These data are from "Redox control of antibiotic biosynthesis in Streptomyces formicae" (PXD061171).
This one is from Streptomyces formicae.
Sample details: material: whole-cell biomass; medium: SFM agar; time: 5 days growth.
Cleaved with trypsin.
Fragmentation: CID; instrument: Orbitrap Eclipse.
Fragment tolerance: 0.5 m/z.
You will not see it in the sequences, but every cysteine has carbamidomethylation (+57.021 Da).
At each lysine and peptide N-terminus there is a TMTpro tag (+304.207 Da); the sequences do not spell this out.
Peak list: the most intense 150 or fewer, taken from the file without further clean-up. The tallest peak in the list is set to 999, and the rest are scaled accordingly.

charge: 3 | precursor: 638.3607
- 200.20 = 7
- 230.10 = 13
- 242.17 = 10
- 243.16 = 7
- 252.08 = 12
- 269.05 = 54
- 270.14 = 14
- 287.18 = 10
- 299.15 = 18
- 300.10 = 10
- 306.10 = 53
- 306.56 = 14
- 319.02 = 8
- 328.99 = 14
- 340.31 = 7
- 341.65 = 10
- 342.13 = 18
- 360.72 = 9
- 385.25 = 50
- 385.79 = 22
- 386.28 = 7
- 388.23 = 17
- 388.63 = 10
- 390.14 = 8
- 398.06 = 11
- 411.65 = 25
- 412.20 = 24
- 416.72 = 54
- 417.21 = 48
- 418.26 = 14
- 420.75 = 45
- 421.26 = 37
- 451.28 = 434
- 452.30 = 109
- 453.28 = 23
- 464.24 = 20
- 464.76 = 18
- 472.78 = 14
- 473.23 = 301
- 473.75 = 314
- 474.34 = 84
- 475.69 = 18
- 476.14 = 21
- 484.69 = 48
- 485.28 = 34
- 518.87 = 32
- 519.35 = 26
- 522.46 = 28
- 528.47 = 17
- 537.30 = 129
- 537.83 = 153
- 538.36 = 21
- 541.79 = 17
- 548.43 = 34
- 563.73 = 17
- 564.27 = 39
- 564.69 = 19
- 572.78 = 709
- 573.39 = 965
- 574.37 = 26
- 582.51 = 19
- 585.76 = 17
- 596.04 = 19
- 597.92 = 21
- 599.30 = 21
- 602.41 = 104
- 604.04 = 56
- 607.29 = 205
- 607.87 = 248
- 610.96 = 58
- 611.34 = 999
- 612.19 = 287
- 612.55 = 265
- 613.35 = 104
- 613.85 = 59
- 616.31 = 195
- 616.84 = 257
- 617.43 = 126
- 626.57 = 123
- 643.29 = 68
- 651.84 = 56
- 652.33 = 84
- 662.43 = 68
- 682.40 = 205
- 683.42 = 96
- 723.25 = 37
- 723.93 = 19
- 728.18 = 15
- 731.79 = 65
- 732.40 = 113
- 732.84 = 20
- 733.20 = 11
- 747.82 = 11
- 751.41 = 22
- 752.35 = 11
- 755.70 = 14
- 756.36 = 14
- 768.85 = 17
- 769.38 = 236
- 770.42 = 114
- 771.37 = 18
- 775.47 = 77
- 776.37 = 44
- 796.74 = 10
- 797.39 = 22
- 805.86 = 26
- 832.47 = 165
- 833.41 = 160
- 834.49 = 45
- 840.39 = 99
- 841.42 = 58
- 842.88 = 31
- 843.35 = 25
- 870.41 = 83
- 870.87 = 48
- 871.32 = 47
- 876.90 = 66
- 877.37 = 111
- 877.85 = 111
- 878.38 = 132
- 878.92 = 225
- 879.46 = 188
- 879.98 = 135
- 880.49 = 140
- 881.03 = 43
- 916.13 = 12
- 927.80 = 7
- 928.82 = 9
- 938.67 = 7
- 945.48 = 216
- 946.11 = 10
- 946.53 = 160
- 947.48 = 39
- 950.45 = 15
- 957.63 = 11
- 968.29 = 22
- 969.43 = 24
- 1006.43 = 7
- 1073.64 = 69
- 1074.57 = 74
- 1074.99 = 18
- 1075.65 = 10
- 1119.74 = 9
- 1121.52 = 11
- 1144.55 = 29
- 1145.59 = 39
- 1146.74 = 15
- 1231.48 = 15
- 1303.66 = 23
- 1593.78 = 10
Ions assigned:
- 611.34: y(2)
- 572.78: b(8)^2
- 451.28: y(1)
- 473.75: b(6)^2
- 612.19: y(2) iso1
- 616.84: b(9)^2
- 769.38: y(4)
- 945.48: b(6)
- 682.40: y(3)
- 607.29: b(9)-H2O^2
- 832.47: b(5)
- 537.30: b(7)^2
- 626.57: y(9)^2
- 770.42: y(4) iso1
- 452.30: y(1) iso1
- 840.39: y(5)
- 683.42: y(3) iso1
- 652.33: b(10)^2
- 775.47: b(4)
- 1073.64: b(7)
- 662.43: b(3)
- 731.79: b(11)^2
- 841.42: y(5) iso1
- 385.25: y(4)^2
- 484.69: y(6)^2
- 420.75: y(5)^2
- 776.37: b(4) iso1
- 1144.55: b(8)
- 751.41: y(4)-H2O
- 752.35: y(4)-H2O iso1
Leading candidate: VEELGLQASACK
Match probability: 99%
PTMs: only the fixed ones
Formula: C70[13C]14H143N17[15N]4O26S
Theoretical neutral mass: 1912.0585 Da
Precursor mass error: +0.9 ppm
Explained intensity: 46%
Bond coverage: 9 of 11
Protein: Serine/threonine protein phosphatase PstP (KY5_4101c, A0A291QBN8)
Location: 435-446
Taxon: Streptomyces formicae
Stretches of unproven order: V1-E3